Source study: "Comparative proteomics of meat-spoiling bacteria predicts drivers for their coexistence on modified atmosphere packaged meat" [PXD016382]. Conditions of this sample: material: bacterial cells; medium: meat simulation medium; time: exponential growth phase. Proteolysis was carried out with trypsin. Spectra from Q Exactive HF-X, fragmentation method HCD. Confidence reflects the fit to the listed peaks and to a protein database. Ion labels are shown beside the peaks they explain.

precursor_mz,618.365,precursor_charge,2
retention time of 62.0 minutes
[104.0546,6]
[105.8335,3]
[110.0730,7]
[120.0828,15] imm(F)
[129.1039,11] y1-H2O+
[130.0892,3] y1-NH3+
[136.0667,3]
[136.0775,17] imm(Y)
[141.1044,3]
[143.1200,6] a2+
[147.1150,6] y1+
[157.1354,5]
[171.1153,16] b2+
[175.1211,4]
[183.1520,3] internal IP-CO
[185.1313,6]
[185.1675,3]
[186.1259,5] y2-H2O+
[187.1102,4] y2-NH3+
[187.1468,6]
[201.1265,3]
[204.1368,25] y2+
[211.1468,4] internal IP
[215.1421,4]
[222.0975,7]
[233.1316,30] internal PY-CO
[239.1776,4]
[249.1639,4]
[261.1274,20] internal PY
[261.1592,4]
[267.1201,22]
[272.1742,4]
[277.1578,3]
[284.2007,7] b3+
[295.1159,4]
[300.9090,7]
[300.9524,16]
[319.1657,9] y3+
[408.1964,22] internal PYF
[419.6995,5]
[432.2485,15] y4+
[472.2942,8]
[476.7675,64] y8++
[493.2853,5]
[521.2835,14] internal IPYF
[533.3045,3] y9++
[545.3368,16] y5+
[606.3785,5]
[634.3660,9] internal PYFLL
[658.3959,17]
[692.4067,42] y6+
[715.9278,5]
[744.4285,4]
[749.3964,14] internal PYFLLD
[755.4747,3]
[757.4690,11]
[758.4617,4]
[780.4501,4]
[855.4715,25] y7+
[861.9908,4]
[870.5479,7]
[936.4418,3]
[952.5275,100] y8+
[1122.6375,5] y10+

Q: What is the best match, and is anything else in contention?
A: LGIPYFLLDGK (0.99)

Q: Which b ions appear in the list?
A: b2 and b3.

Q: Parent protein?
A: ATP-dependent helicase (CNY62_12670, A0A291C135, Brochothrix thermosphacta), residues 908 to 918 (not unique: other genes encoding it, 1).

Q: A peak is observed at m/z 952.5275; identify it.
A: m/z 952.5275 is labelled y8+, which refers to the last 8 residues (PYFLLDGK), charge 1+.